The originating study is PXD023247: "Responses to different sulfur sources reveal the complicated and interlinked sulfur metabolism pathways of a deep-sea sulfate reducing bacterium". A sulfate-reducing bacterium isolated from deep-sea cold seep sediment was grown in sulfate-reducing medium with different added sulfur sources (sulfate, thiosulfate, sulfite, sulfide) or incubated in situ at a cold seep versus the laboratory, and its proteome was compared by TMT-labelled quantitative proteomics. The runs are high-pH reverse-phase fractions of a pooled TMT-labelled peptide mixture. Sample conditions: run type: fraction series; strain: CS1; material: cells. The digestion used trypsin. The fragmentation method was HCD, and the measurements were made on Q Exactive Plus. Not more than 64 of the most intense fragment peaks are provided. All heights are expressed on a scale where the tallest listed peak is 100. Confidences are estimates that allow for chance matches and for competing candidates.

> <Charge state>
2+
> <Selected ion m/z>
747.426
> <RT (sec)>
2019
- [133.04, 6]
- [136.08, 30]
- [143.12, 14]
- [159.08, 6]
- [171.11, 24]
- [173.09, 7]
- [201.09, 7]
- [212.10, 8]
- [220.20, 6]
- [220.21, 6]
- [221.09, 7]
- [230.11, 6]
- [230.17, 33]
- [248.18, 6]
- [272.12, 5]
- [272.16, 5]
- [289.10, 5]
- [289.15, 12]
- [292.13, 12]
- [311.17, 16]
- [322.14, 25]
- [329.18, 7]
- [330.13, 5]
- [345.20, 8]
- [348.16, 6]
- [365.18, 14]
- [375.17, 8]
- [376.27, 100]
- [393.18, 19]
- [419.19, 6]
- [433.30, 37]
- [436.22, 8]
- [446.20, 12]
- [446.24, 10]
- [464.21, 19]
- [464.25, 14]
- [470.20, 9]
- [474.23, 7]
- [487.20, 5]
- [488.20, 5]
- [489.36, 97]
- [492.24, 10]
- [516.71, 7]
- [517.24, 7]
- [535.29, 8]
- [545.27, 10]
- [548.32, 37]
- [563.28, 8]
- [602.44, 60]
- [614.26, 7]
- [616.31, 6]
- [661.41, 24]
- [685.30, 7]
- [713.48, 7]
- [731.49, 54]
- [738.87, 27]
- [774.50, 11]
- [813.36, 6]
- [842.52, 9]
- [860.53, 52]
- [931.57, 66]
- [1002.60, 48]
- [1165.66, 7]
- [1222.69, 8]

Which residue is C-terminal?
That is lysine (K).

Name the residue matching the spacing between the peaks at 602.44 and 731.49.
For a gap of 129.05, the match is glutamate (E), with residue mass 129.04.

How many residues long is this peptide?
The peptide is 12 residues long.

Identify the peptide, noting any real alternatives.
* VATGYAAEEILK(+229.16) (confidence 99%)

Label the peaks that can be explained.
376.27 (y1), 489.36 (y2), 602.44 (y3), 731.49 (y4), 860.53 (y5), 931.57 (y6), 1002.60 (y7), 1165.66 (y8), 1222.69 (y9), 171.11 (b2), 272.16 (b3), 329.18 (b4), 492.24 (b5), 563.28 (b6), 713.48 (y4-H2O), 842.52 (y5-H2O), 311.17 (b4-H2O), 474.23 (b5-H2O), 545.27 (b6-H2O), 616.31 (b7-H2O), 143.12 (a2), 464.25 (a5), 535.29 (a6), 159.08 (int TG), 173.09 (int AT), 201.09 (int AE), 212.10 (int ATG-H2O), 221.09 (int GY), 230.11 (int ATG), 272.12 (int AAE), 292.13 (int GYA), 322.14 (int TGY), 330.13 (int AEE), 393.18 (int ATGY), 136.08 (immonium Y), 230.17 (cleaved tag)

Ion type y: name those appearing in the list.
y1, y2, y3, y4, y5, y6, y7, y8 and y9.

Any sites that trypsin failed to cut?
It has none.

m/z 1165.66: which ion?
The peak at m/z 1165.66 comes from y8, that is, the last 8 residues (YAAEEILK), charge 1+.